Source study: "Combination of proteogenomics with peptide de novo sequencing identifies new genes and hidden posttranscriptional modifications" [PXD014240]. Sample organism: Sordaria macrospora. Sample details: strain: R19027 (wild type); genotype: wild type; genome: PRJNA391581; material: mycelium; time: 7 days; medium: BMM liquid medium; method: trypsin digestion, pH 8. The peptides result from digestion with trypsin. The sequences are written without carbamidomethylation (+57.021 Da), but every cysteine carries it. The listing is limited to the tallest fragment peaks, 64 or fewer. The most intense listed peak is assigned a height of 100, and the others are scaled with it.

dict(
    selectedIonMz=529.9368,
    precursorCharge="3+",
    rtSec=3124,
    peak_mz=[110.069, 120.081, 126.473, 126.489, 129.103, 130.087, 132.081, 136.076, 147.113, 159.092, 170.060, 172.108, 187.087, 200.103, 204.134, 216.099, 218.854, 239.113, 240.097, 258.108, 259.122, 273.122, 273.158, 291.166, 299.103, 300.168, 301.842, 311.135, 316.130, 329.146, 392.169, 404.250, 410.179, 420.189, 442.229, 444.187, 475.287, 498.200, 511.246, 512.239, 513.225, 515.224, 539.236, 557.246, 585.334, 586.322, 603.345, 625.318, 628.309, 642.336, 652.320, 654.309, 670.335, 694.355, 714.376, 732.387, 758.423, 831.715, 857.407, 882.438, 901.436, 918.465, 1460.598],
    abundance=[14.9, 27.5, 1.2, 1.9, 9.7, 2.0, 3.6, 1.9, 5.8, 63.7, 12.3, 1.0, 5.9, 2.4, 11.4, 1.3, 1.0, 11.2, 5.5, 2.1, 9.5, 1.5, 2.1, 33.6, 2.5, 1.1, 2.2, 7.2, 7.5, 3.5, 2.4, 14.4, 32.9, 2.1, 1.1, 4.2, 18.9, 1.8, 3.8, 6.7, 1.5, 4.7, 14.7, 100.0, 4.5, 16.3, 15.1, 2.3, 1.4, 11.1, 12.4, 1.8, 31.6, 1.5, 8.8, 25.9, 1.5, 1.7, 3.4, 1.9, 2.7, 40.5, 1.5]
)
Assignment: HTGNFIWEQALSGK
Confidence in the match: 99%
Also possible: none in contention
Molecular formula: C72H106N20O21
Calculated mass: 1586.7841 Da
Precursor mass error: +2.8 ppm
Matched intensity: 86%
Backbone bonds with an ion: 11 of 13
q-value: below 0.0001
Protein: Uncharacterized protein (SMACR_04104, A0A8S8ZM14)
Species: Sordaria macrospora
Assigned peaks: 120.081 Imm-F; 129.103 y1-H2O; 130.087 y1-NH3; 147.113 y1; 159.092 Imm-W; 172.108 int(QA-CO); 200.103 int(QA); 204.134 y2; 239.113 b2; 240.097 int(EQ-H2O); 258.108 int(EQ); 273.158 y3-H2O; 291.166 y3; 311.135 int(EQA-H2O); 316.130 int(WE); 329.146 int(EQA); 392.169 b4-H2O; 404.250 y4; 410.179 b4; 420.189 int(TGNF); 442.229 int(EQAL); 444.187 int(WEQ); 475.287 y5; 515.224 int(WEQA); 539.236 b5-H2O; 557.246 b5; 585.334 y6-H2O; 586.322 y6-NH3; 603.345 y6; 642.336 a6; 652.320 b6-H2O; 670.335 b6; 714.376 y7-H2O; 732.387 y7; 901.436 y8-NH3; 918.465 y8